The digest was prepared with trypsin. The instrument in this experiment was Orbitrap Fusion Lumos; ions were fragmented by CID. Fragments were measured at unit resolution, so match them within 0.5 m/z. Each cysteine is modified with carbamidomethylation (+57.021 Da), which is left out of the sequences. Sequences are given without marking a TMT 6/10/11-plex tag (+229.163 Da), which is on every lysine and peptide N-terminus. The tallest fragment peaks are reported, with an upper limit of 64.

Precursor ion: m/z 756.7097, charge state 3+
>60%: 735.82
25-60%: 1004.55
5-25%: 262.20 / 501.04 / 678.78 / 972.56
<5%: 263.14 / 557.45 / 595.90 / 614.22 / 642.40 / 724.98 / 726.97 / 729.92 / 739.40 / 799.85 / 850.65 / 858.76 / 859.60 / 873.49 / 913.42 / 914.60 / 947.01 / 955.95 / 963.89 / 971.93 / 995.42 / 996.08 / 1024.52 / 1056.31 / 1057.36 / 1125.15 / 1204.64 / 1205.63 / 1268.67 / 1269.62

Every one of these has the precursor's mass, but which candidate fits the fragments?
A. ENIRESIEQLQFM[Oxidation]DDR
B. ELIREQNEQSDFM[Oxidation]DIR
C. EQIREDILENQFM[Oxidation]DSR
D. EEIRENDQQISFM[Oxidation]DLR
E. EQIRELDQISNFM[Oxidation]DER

Answer: C

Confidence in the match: very high
Annotation:
735.82 → b10 2+
972.56 → a6
501.04 → b6 2+
262.20 → y2
678.78 → b9 2+
799.85 → b11 2+